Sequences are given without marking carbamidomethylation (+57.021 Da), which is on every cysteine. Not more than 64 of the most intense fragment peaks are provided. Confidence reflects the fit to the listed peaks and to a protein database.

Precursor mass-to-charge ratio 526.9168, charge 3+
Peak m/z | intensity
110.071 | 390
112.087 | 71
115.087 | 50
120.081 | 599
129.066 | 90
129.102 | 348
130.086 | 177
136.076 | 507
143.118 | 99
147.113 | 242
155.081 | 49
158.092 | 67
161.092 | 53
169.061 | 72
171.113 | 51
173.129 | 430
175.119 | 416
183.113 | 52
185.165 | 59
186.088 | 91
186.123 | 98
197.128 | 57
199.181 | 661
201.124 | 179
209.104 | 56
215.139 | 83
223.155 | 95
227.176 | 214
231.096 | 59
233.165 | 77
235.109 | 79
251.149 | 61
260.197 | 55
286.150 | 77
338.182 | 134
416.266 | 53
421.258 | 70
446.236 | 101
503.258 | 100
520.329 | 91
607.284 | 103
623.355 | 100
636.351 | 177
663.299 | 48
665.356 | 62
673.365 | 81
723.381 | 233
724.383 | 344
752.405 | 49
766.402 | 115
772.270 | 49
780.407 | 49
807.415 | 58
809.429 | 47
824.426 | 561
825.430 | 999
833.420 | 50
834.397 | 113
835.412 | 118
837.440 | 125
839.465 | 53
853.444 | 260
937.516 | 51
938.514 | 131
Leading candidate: GQQDNAGAATEEFIK, fairly confident
Formula: C66H103N19O26; Calculated mass: 1577.7322 Da; Error: -2.3 ppm; Explained intensity: 20%; Bond coverage: 6 of 14; Protein match: Fructose-bisphosphate aldolase (ALDOC, G1T652); Neutral mass: 1577.729 Da; Order not fixed by the main ion series: G1-Q2, Q3-A8, E11-F13
Peak annotations: {"120.081": "imm F", "129.102": "y1-18", "147.113": "y1", "130.086": "y1-17", "837.440": "y7", "766.402": "y6", "186.088": "b2", "286.150": "a3", "169.061": "b2-17", "158.092": "a2", "665.356": "y5", "260.197": "y2"}

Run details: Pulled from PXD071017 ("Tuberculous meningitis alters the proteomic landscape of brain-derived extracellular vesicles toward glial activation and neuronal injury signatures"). The biological material was derived from Oryctolagus cuniculus. Sample conditions: material: brain-derived extracellular vesicles. Proteolysis: trypsin. The instrument in this experiment was Orbitrap Exploris 240.